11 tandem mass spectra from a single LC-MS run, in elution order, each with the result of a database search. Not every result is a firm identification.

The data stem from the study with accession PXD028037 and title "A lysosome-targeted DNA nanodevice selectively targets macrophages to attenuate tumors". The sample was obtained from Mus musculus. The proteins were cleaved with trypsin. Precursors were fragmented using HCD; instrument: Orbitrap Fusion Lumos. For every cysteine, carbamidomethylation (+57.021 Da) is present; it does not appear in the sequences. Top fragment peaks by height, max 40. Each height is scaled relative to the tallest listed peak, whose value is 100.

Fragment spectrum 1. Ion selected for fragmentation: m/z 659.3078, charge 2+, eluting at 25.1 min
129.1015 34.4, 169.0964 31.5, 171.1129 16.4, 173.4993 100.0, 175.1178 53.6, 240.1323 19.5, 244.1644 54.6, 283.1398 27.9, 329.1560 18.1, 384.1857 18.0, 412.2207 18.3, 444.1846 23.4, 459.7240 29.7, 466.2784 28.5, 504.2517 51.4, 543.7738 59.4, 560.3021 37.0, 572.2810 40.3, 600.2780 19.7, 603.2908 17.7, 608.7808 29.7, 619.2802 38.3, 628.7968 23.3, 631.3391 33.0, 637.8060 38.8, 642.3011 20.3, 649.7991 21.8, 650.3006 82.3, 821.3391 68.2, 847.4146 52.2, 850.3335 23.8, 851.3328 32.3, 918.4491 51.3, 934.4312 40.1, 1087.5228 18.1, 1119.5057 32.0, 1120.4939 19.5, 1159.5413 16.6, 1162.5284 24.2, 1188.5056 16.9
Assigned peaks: 504.2517: y4 | 619.2802: y5 | 821.3391: y7 | 934.4312: y8 | 1119.5057: y10 | 608.7808: y11^2+ | 384.1857: b4 | 171.1129: a2 | 650.3006: prec-H2O^2+ | 283.1398: PGQ internal
Top candidate: TPGQLSDN[+0.9840]NSRQ (very high, 98%)
PTMs: deamidation on N8
Formula: C51H84N18O23
Precursor mass error: +4.1 ppm
Source protein: Vacuolar protein sorting-associated protein 26B (Vps26b, Q8C0E2)

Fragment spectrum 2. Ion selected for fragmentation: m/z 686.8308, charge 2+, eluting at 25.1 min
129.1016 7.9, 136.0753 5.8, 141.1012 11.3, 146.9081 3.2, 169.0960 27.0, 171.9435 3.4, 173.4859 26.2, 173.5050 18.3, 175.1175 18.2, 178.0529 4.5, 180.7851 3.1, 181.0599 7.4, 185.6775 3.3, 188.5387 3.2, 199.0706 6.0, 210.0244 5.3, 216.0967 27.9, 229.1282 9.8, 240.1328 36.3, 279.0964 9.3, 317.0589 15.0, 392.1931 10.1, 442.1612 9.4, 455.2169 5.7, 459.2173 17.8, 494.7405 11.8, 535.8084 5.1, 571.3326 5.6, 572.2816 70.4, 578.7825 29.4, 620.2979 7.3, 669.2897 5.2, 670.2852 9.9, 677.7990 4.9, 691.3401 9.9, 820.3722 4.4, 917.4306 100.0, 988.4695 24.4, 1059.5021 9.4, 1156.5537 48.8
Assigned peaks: 175.1175: y1 | 620.2979: y5 | 691.3401: y6 | 820.3722: y7 | 917.4306: y8 | 459.2173: y8^2+ | 988.4695: y9 | 494.7405: y9^2+ | 1059.5021: y10 | 1156.5537: y11 | 578.7825: y11^2+ | 216.0967: b2 | 455.2169: b5 | 199.0706: b2-NH3 | 141.1012: PA-CO internal | 169.0960: PA internal | 240.1328: PAA internal
Top candidate: SQPAAPEASQTER with an M+1 precursor (very high, 99%)
PTMs: none
Formula: C55H90N18O23

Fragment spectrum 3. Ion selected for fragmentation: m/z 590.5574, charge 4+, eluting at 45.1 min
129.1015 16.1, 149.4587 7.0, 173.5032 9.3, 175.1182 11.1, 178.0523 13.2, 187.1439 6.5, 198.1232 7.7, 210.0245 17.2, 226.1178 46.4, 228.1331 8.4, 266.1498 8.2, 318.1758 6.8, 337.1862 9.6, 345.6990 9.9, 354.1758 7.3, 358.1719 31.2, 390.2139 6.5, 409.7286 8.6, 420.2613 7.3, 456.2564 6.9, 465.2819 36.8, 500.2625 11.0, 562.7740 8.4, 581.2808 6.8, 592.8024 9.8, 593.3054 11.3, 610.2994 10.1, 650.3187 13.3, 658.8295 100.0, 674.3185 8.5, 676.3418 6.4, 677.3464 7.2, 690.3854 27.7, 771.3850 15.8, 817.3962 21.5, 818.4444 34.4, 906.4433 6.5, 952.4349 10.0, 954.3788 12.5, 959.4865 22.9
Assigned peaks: 358.1719: y3 | 817.3962: y7 | 610.2994: y11^2+ | 658.8295: y12^2+ | 771.3850: y14^2+ | 465.2819: b5 | 690.3854: b7 | 345.6990: b7^2+ | 818.4444: b8 | 409.7286: b8^2+ | 650.3187: y12-NH3^2+ | 337.1862: b7-NH3^2+ | 198.1232: PQ-CO internal | 226.1178: PQ internal | 266.1498: PPA internal | 354.1758: PQQ internal | 500.2625: PPAPH internal | 593.3054: PAAPQQ internal | 676.3418: PQQPQP internal
Top candidate: KPPAAPQQPQPPAPHPPQHPQN (high, 90%)
PTMs: none
Formula: C106H159N33O29
Precursor mass error: +1.0 ppm
Source protein: Cytoskeleton-associated protein 4 (Ckap4, Q8BMK4)

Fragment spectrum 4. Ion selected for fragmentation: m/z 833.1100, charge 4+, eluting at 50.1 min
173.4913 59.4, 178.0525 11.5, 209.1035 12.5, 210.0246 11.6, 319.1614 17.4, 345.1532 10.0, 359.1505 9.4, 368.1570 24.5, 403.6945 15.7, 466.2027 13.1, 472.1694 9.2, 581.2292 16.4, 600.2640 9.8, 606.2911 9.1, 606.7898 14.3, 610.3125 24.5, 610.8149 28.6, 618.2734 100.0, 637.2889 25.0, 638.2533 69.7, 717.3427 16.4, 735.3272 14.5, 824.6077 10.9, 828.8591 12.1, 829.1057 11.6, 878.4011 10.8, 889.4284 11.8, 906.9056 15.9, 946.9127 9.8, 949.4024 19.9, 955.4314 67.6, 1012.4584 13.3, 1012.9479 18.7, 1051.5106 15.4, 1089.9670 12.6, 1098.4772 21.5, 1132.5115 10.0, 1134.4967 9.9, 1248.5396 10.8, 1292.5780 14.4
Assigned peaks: 319.1614: y3 | 618.2734: y6 | 717.3427: y7 | 889.4284: y9 | 1132.5115: y12 | 735.3272: y15^2+ | 878.4011: y18^2+ | 906.9056: y19^2+ | 955.4314: y20^2+ | 637.2889: y20^3+ | 1012.4584: y21^2+ | 1098.4772: y23^2+ | 1248.5396: y26^2+ | 209.1035: b2 | 466.2027: b4 | 581.2292: b5 | 638.2533: b6 | 368.1570: b7^2+ | 949.4024: b9 | 600.2640: y6-H2O | 946.9127: y20-NH3^2+ | 1089.9670: y23-NH3^2+ | 359.1505: b7-H2O^2+ | 828.8591: prec-NH3^4+ | 472.1694: PSDGD internal | 829.1057: prec-NH3^4+ isotope
Top candidate: HAEQN[+0.9840]GPVDGQGDNPGSQAAEHGADTAVPSDGDK (very high, 98%)
PTMs: deamidation on N5
Formula: C133H201N43O58
Precursor mass error: +0.2 ppm
Source protein: Heat shock 70 kDa protein 4 (Hspa4, Q61316)

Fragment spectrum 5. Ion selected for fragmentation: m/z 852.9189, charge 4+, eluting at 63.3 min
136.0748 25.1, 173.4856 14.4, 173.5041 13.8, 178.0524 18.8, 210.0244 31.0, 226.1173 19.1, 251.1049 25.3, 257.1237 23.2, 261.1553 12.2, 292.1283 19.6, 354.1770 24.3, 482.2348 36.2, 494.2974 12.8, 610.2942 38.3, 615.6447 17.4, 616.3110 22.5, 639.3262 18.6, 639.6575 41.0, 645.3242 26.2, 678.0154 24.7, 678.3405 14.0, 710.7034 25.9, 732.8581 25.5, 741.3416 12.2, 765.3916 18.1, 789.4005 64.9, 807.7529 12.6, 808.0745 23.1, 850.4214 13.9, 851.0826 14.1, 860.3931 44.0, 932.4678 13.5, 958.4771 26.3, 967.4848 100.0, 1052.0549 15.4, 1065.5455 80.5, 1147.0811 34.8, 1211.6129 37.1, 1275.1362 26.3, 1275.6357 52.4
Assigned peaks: 251.1049: y2 | 860.3931: y7 | 732.8581: b12^2+ | 789.4005: b13^2+ | 967.4848: b17^2+ | 645.3242: b17^3+ | 1065.5455: b19^2+ | 710.7034: b19^3+ | 1147.0811: b20^2+ | 1275.1362: b22^2+ | 850.4214: b22^3+ | 958.4771: b17-H2O^2+ | 226.1173: QP internal | 257.1237: QQ internal | 292.1283: YQ internal | 354.1770: QQP internal | 482.2348: QQQP internal | 610.2942: PQQQQ internal | 616.3110: PVYQQ internal | 136.0748: imm. Y | 1275.6357: b22^2+ isotope
Top candidate: RPTEQQQPQPHHIPTSAPVYQQPQQQQMT (high, 90%)
PTMs: none
Formula: C146H226N46O47S
Precursor mass error: +1.0 ppm
Source protein: LIM and SH3 domain protein 1 (Lasp1, Q61792)

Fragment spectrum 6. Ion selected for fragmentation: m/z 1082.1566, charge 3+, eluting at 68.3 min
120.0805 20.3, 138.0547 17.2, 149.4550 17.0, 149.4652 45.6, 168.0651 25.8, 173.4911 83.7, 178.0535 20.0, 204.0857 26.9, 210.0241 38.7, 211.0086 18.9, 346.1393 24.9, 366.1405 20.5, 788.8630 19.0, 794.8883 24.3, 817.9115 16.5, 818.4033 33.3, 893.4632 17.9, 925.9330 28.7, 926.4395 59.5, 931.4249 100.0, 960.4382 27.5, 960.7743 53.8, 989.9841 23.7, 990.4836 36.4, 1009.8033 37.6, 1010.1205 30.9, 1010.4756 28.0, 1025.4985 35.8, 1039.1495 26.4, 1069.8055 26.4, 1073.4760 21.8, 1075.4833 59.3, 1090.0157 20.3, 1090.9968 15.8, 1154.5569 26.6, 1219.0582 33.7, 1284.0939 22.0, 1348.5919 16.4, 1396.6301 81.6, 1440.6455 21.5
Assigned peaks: 817.9115: y17^2+ | 925.9330: y19^2+ | 989.9841: y20^2+ | 1025.4985: y21^2+ | 1090.0157: y22^2+ | 1154.5569: y23^2+ | 1219.0582: y24^2+ | 1396.6301: y27^2+ | 960.4382: y28^3+ | 990.4836: y10-H2O | 346.1393: b3-H2O | 1075.4833: prec-H2O^3+ | 120.0805: imm. F | 926.4395: y19^2+ isotope | 960.7743: y28^3+ isotope
Top candidate: ESFSPEEEEEAKSEGTSARPGSEAMVASSAR with an M+2 precursor (high, 90%)
PTMs: none
Formula: C131H208N38O56S
Source protein: AHNAK nucleoprotein 2 (Ahnak2, A0A7N9VR94)

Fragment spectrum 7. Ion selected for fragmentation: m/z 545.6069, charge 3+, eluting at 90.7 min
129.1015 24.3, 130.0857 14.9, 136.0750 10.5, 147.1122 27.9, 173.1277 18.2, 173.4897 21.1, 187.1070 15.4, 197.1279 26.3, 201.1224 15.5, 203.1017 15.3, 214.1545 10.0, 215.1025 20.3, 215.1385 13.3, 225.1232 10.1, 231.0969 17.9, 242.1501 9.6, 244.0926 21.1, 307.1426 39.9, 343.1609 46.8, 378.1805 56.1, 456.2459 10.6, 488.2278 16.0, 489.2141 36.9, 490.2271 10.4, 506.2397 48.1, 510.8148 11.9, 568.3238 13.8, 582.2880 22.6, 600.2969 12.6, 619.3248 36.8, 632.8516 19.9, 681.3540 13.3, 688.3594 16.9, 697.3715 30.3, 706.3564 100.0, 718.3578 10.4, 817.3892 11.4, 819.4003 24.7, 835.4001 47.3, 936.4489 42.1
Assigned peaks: 147.1122: y1 | 307.1426: y2 | 378.1805: y3 | 506.2397: y4 | 619.3248: y5 | 706.3564: y6 | 835.4001: y7 | 936.4489: y8 | 215.1025: b2 | 343.1609: b3 | 456.2459: b4 | 600.2969: b6 | 129.1015: y1-H2O | 130.0857: y1-NH3 | 488.2278: y4-H2O | 489.2141: y4-NH3 | 817.3892: y7-H2O | 582.2880: b6-H2O | 681.3540: b7-H2O | 187.1070: a2 | 173.1277: VT-CO internal | 201.1224: VT internal | 203.1017: TE-CO internal | 214.1545: QI-CO internal | 231.0969: TE internal | 242.1501: QI internal | 244.0926: N[+0.9840]Q internal
Top candidate: VN[+0.9840]QIGSVTESLQACK (low, 50%); or VN[+0.9840]QIGSVTESIQACK (low, 50%)
These differ only by I and L, which have the same mass.

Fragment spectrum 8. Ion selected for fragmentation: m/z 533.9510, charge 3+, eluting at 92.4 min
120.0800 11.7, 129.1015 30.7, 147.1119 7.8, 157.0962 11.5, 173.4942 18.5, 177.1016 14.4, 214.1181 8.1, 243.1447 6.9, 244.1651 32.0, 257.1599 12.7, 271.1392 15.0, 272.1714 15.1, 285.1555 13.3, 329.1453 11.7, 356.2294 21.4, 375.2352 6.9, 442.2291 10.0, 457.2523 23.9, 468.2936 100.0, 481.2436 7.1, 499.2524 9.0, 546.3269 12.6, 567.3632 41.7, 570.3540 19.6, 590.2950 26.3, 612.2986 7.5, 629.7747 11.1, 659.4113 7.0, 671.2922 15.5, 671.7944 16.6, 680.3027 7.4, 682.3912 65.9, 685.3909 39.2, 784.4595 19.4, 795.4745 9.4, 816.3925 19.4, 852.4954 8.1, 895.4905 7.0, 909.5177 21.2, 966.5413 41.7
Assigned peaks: 147.1119: y1 | 244.1651: y2 | 570.3540: y5 | 685.3909: y6 | 784.4595: y7 | 457.2523: y8^2+ | 590.2950: b6 | 816.3925: b8 | 129.1015: y1-H2O | 895.4905: y8-H2O | 177.1016: a2 | 329.1453: DVN internal | 442.2291: DVNL internal | 120.0800: imm. F
Top candidate: GFKAEGPEVDVNLPK (very high, 99%)
PTMs: none
Formula: C72H114N18O23
Precursor mass error: +0.5 ppm
Source protein: AHNAK nucleoprotein (Ahnak, E9Q616)

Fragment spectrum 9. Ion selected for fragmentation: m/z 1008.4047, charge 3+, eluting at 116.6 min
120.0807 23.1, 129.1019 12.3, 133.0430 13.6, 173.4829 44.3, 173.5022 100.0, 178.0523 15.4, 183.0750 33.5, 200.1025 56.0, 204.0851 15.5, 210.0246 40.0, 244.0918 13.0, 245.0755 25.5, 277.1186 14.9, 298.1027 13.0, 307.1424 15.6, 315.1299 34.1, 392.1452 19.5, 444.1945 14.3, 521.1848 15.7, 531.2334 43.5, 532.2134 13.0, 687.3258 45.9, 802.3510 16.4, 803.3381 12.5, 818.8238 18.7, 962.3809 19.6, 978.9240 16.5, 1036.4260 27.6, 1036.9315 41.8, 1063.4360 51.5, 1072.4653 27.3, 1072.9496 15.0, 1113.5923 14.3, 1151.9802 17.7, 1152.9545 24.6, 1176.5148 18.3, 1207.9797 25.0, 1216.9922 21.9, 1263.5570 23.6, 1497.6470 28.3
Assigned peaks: 307.1424: y2 | 444.1945: y3 | 531.2334: y4 | 687.3258: y6 | 802.3510: y7 | 962.3809: y8 | 1063.4360: y9 | 532.2134: y9^2+ | 1176.5148: y10 | 1263.5570: y11 | 1497.6470: y13 | 978.9240: y17^2+ | 1036.4260: y18^2+ | 1151.9802: y20^2+ | 200.1025: b2 | 315.1299: b3 | 129.1019: y1-H2O | 1207.9797: y21-NH3^2+ | 183.0750: b2-NH3 | 298.1027: b3-NH3 | 244.0918: QD internal | 245.0755: DE internal | 277.1186: EF internal | 392.1452: DEF internal | 521.1848: DEFE internal | 120.0807: imm. F | 133.0430: imm. C(cam) | 1036.9315: y18^2+ isotope
Top candidate: AQDEFECAN[+0.9840]GECISFSLTCDGVSHCK with an M+1 precursor (high, 90%)
PTMs: deamidation on N9
Formula: C122H184N34O48S4
Source protein: Prolow-density lipoprotein receptor-related protein 1 (Lrp1, Q91ZX7)

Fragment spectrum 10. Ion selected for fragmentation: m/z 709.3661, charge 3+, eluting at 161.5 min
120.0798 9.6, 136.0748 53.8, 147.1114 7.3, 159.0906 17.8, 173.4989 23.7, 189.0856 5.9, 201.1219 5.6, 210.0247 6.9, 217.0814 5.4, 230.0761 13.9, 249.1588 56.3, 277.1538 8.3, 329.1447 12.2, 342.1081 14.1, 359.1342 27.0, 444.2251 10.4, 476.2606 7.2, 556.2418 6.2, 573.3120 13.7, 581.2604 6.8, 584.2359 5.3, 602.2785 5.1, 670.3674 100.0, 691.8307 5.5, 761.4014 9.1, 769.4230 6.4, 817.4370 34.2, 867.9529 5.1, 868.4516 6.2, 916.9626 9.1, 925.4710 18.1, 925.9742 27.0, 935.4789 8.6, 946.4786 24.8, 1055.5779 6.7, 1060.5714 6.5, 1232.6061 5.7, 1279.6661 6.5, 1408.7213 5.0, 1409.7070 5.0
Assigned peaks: 147.1114: y1 | 1055.5779: y9 | 1279.6661: y11 | 1408.7213: y12 | 761.4014: y13^2+ | 868.4516: y15^2+ | 925.4710: y16^2+ | 277.1538: b2 | 916.9626: y16-NH3^2+ | 249.1588: a2 | 329.1447: NN[+0.9840]V internal | 120.0798: imm. F | 136.0748: imm. Y | 925.9742: y16^2+ isotope
Top candidate: YLNN[+0.9840]VIESHTDFIFATIK (low, 55%); or YLN[+0.9840]NVIESHTDFIFATIK (very low, 35%)
Positional isomers that this scan does not fully resolve.
Source protein: Isoleucine--tRNA ligase, cytoplasmic (Iars1, Q8BU30)

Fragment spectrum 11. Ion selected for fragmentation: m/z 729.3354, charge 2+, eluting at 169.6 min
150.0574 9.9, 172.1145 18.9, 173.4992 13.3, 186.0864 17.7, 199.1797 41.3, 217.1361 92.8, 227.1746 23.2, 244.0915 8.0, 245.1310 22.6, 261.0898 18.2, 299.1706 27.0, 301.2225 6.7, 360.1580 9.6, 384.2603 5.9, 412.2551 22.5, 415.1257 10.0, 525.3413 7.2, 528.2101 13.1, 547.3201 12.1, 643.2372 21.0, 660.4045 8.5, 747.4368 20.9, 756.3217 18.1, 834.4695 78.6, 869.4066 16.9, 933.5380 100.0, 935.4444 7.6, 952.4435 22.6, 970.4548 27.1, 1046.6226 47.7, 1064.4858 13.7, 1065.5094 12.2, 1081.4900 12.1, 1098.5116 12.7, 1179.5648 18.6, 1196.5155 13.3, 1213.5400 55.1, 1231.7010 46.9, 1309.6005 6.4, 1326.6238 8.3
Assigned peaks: none
Top candidate: no peptide assigned